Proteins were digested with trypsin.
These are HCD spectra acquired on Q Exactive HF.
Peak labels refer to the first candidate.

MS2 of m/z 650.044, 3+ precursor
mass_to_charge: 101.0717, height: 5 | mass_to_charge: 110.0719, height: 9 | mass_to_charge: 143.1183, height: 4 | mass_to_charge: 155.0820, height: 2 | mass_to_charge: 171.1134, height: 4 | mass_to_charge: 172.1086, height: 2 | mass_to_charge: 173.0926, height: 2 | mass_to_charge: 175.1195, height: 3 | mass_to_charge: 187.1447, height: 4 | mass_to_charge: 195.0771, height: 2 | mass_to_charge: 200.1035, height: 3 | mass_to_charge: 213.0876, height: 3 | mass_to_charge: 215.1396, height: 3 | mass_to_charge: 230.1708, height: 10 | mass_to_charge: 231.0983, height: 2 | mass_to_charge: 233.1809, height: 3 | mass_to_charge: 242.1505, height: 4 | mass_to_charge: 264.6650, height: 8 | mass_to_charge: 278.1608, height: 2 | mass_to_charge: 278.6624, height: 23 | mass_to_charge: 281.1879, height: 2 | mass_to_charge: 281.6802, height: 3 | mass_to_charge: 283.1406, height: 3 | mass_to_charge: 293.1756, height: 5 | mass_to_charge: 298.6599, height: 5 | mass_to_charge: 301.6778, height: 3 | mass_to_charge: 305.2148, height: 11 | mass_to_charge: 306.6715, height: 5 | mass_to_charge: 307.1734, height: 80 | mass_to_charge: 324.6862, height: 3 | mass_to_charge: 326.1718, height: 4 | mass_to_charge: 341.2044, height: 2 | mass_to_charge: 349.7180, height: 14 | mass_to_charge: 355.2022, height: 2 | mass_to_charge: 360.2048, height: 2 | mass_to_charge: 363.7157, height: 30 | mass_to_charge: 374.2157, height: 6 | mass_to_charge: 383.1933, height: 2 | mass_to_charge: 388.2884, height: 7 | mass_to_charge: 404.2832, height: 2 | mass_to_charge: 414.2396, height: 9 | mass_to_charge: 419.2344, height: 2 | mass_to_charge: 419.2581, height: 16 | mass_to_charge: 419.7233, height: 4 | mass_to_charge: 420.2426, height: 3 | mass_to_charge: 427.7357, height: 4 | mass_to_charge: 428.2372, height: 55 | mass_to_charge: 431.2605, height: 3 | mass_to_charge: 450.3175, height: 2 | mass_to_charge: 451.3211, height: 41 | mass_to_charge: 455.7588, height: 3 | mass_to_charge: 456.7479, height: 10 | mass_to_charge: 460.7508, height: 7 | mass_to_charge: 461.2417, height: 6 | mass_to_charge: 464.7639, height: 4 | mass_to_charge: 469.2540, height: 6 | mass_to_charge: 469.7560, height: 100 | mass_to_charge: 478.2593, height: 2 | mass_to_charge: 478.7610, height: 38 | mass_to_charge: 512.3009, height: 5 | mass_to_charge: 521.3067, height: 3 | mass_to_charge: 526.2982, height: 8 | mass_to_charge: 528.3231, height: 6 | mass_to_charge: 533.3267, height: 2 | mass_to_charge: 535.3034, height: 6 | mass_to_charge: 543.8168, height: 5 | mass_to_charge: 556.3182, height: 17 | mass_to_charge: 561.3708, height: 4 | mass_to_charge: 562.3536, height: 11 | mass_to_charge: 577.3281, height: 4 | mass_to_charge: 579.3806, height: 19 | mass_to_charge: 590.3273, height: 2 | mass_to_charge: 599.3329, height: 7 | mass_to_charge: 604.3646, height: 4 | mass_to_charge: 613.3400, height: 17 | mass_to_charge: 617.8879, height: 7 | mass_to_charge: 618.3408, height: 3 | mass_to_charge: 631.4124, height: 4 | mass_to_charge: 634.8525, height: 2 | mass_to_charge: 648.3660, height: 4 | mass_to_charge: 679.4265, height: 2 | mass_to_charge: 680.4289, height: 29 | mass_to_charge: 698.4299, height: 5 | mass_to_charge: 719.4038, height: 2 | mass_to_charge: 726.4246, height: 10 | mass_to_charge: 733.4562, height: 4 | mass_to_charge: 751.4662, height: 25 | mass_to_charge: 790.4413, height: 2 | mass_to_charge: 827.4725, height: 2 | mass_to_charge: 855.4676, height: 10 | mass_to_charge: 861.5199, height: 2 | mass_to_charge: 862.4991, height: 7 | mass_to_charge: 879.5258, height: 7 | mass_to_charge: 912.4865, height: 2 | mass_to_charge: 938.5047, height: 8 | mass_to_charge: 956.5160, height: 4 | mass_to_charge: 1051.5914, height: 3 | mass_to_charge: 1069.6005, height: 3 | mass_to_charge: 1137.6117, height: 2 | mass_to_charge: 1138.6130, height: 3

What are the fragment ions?
y1+ +K(+304.21) at 451.32, y2+ +Q at 579.38, y3+ +T at 680.43, y4+ +A at 751.47, y5+ +Q at 879.53, b1+ +(+304.21)-N at 419.26, b2+ +H at 556.32, b2++ at 278.66, b3+ +G at 613.34, b3++ at 307.17, b4+ +L at 726.42, b4++ at 363.72, b5+ +E at 855.47, b5++ at 428.24, b6+ +T at 956.52, b6++ at 478.76, b7+ +L at 1069.60, b7++ at 535.30, b8++ +Q at 599.33, b9++ +A at 634.85, y2-H2O+ at 561.37, y2-NH3+ at 562.35, y2-NH3++ at 281.68, y4-H2O+ at 733.46, y5-H2O+ at 861.52, y5-NH3+ at 862.50, y5-H2O++ at 431.26, b3-NH3++ at 298.66, b4-NH3++ at 355.20, b5-H2O++ at 419.23, b5-NH3++ at 419.72, b6-H2O+ at 938.50, b6-H2O++ at 469.76, b7-H2O+ at 1051.59, b7-H2O++ at 526.30, b8-H2O++ at 590.33, a2+ at 528.32, a4+ at 698.43, a5+ at 827.47, int(GL-CO) at 143.12, int(AT-H2O) at 155.08, int(GL) at 171.11, int(QA-CO) at 172.11, int(AT) at 173.09, int(TL-CO) at 187.14, int(QA) at 200.10, int(ET-H2O) at 213.09, int(TL) at 215.14, int(ET) at 231.10, int(LQ) at 242.15, int(TLQA) at 414.24, imm(Q) at 101.07, imm(H) at 110.07, tag ion at 305.21

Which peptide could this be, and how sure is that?
(+304.21)-NHGLETLQATQK(+304.21) (prob. 0.99)

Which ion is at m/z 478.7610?
m/z: 478.7610 | Ion: b6++ | Description: the first 6 residues (NHGLET), charge 2+

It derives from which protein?
Serum amyloid A-4 protein (Saa4, P31532), residues 96 to 107.

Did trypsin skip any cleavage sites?
None present.